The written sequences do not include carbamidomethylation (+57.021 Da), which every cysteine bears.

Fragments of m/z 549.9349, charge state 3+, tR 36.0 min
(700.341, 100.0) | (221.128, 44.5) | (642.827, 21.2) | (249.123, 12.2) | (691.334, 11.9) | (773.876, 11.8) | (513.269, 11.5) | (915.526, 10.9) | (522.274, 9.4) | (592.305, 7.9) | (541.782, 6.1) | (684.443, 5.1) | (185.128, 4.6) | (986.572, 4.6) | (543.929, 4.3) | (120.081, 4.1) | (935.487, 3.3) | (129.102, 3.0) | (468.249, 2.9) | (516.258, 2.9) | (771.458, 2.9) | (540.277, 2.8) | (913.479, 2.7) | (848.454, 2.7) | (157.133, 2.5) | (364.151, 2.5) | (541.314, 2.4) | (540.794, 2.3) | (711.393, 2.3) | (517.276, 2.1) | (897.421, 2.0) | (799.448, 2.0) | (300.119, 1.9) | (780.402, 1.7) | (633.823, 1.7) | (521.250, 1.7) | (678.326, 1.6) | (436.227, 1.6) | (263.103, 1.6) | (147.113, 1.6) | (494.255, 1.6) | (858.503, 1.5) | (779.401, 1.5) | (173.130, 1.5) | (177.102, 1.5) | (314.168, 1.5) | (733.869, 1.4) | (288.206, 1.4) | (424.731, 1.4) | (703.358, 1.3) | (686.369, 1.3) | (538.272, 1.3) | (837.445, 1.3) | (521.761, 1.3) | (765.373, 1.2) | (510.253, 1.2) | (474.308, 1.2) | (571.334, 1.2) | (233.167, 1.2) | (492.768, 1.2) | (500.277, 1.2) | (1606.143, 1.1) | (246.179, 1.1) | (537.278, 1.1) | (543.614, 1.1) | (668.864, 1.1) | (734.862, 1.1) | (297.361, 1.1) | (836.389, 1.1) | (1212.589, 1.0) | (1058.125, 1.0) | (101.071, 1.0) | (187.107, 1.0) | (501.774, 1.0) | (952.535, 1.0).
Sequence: TFDTTFSHFKNFR
Reliability: 99%
Mods: none
Formula: C77H106N20O21
Theoretical neutral mass: 1646.7841 Da
Precursor error: -0.8 ppm
Bond coverage: 9 of 12
Neutral mass: 1646.783 Da
Peak labels: y3 +NFR at 436.227 | y5 +FK at 711.393 | y6 +H at 848.454 | y6^2+ at 424.731 | y7 +S at 935.487 | y7^2+ at 468.249 | y8^2+ +F at 541.782 | y9^2+ +T at 592.305 | y10^2+ +T at 642.827 | y11^2+ +D at 700.341 | y12^2+ +F at 773.876 | y12^3+ at 516.258 | b2 +TF at 249.123 | b3 +D at 364.151 | y10-H2O^2+ at 633.823 | y11-H2O^2+ at 691.334 | a2 at 221.128 | precursor-H2O^3+ at 543.929 | FD internal at 263.103 | immonium F at 120.081

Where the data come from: Sample conditions: run type: standard. MS2 fragmentation method: HCD. These are synthetic peptides, not a digest.